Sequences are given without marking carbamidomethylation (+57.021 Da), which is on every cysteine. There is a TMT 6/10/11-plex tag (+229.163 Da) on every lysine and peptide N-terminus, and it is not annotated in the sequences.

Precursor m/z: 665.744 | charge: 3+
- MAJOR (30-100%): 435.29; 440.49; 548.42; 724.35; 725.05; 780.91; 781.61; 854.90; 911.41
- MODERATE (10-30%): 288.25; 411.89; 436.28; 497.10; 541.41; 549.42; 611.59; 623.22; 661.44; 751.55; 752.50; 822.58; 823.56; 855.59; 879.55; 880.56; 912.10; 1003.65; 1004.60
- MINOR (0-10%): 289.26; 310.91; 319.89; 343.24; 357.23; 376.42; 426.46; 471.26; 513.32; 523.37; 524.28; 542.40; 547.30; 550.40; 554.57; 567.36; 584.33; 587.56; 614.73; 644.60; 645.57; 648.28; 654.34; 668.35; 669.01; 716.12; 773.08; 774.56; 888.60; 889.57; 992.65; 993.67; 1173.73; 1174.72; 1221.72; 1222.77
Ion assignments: 288.25 = y2, 343.24 = b1, 376.42 = b5^2, 411.89 = b6^2, 435.29 = y3, 436.28 = y3 isotope, 440.49 = b2 or b7^2, 497.10 = b8^2, 513.32 = a3, 523.37 = b3-H2O, 524.28 = b3-H2O isotope, 541.41 = b3, 542.40 = b3 isotope, 548.42 = y4, 549.42 = y4 isotope, 554.57 = b9^2, 587.56 = y10^2, 611.59 = b10^2, 623.22 = y11^2, 661.44 = y5, 668.35 = b11^2, 724.35 = b12^2, 751.55 = b5, 752.50 = b5 isotope, 774.56 = y6, 780.91 = b13^2, 822.58 = b6, 823.56 = b6 isotope, 854.90 = b14^2, 879.55 = b7, 880.56 = b7 isotope, 888.60 = y7, 911.41 = b15^2, 992.65 = b8, 1003.65 = y8, 1173.73 = y10, 1221.72 = b10
Candidate sequences:
  LPTPIAGLDNIILFLR | 99%
Modified residues: only the fixed ones | Elemental formula: C92[13C]4H160N21[15N]O23 | Intensity explained: 66% | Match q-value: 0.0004 | Source protein: LIM and calponin homology domains-containing protein 1 (LIMCH1, Q9UPQ0) | Location: 72-87

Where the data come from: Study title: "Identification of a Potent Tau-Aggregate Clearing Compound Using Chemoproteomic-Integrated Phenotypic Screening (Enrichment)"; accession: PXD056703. Derived from Homo sapiens. Conditions of this sample: strain: SH-SY5Y; material: cell lysate; extract: streptavidin enrichment of probe-labelled proteins. Protease: trypsin. Peptides were fragmented with CID and the spectra were recorded on Orbitrap Fusion Lumos. The fragment scans are low resolution (about ±0.5 m/z).